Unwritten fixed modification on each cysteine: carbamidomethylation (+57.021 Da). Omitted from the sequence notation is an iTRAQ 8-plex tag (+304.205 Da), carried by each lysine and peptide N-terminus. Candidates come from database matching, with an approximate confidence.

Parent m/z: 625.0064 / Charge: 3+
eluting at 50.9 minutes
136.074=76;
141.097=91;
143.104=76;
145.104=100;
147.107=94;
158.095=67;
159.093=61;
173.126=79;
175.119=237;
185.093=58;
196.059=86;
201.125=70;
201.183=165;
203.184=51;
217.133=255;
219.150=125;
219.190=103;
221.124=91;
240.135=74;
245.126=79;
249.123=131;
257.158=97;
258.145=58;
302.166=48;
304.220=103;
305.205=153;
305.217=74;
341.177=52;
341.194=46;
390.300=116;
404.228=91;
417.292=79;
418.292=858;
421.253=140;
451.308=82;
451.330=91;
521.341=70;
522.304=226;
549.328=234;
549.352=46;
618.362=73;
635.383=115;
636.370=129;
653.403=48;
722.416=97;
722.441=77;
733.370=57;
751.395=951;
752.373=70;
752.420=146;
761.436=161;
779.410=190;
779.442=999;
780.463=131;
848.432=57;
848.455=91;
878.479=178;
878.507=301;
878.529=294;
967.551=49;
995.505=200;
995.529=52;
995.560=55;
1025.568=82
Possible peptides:
  IMSDPFVGSLTFVR [0.99]
Elemental formula: C79[13C]7H137N20[15N]O23S; Calculated mass: 1872.0122 Da; Error: -7.9 ppm; Intensity explained: 63%; Cleavages seen: 12 of 13; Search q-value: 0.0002; Neutral mass: 1871.997 Da; Residues whose order the peaks leave open: F12-V13
Annotated peaks:
- y1, 175.119
- y3, 421.253
- y4, 522.304
- y5, 635.383
- y6, 722.416
- y7, 779.442
- y8, 878.507
- y9, 1025.568
- b1, 418.292
- b2, 549.328
- b3, 636.370
- b4, 751.395
- b5, 848.455
- b6, 995.505
- y1-NH3, 158.095
- y2-NH3, 257.158
- y3-NH3, 404.228
- y7-H2O, 761.436
- b3-H2O, 618.362
- a1, 390.300
- a2, 521.341
- internal PF-CO, 217.133
- internal GSL-H2O, 240.135
- internal PF, 245.126
- internal TF, 249.123
- internal GSL, 258.145

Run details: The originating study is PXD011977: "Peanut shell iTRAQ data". The sample originates from Arachis hypogaea. Sample details: run type: fraction series; material: shell; extract: high-pH reversed-phase peptide fraction; itraq channels: mixed treatment conditions. Cleavage enzyme: trypsin. Acquisition instrument: TripleTOF 5600.